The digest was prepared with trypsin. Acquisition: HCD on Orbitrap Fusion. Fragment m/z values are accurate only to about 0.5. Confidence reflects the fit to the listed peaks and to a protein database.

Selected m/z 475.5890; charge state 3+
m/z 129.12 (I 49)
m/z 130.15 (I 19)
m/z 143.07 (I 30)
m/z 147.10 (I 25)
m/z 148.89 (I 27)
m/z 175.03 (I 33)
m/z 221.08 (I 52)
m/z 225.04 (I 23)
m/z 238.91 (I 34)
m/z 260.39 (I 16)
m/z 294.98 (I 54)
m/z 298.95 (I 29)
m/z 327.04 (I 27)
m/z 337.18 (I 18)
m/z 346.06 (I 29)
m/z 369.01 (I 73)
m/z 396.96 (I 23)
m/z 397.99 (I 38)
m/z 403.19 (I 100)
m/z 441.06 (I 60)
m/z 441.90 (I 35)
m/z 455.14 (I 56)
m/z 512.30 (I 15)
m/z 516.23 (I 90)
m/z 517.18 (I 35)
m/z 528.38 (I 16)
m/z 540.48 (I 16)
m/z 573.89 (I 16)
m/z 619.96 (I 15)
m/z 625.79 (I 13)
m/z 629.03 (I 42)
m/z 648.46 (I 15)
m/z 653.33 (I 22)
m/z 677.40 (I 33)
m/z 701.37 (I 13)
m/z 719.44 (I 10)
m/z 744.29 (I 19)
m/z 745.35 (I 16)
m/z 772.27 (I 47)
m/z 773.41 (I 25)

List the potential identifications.
APGRYNLHLGGNR
Reliability: 0.99

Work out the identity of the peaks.
y1 at 175.03, y6++ at 327.04, y3 at 346.06, y4 at 403.19, y8++ at 441.06, b8++ at 455.14, y5 at 516.23, y5 isotope at 517.18, b10++ at 540.48, b12++ at 625.79, y11++ at 629.03, y6 at 653.33, y12++ at 677.40, b7 at 772.27, b7 isotope at 773.41

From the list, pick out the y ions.
y1, y3, y4, y5, y6, y8, y11 and y12.